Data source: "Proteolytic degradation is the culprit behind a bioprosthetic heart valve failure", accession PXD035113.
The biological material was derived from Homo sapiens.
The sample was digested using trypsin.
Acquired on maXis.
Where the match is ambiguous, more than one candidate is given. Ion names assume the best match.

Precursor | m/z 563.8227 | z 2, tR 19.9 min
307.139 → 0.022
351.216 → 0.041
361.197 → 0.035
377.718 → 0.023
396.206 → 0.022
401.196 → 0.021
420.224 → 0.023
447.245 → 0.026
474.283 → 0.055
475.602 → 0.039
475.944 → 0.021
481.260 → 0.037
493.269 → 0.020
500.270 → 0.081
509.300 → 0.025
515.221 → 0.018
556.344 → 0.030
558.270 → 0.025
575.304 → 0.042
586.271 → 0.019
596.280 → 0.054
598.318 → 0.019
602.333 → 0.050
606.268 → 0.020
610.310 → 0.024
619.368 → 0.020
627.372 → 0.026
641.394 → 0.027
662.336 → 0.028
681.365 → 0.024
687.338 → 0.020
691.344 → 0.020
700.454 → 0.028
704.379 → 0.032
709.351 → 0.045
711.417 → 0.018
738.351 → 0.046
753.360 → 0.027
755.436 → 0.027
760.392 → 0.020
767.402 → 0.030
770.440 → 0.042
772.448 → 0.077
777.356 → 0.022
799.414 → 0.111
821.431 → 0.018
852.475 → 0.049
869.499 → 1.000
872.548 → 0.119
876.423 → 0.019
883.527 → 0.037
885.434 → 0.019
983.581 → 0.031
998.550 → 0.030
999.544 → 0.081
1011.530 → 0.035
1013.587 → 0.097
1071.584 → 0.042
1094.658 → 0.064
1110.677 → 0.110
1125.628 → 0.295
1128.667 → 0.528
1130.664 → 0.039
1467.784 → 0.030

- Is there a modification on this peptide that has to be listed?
  None to report.

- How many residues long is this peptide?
  9 residues.

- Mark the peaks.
  869.50 is y7, 772.45 is y6, 474.28 is y3, 602.33 is y4, 852.48 is y7-NH3, 361.20 is y2, 998.55 is y8

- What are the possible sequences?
  KEPGLQIWR
Reliability: 99%

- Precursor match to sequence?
  Theory gives m/z 563.8220; the error is then +1.2 ppm.

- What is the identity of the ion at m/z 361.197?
  Ion: y2. m/z: 361.197. Corresponds to the last 2 residues (WR), charge 1+.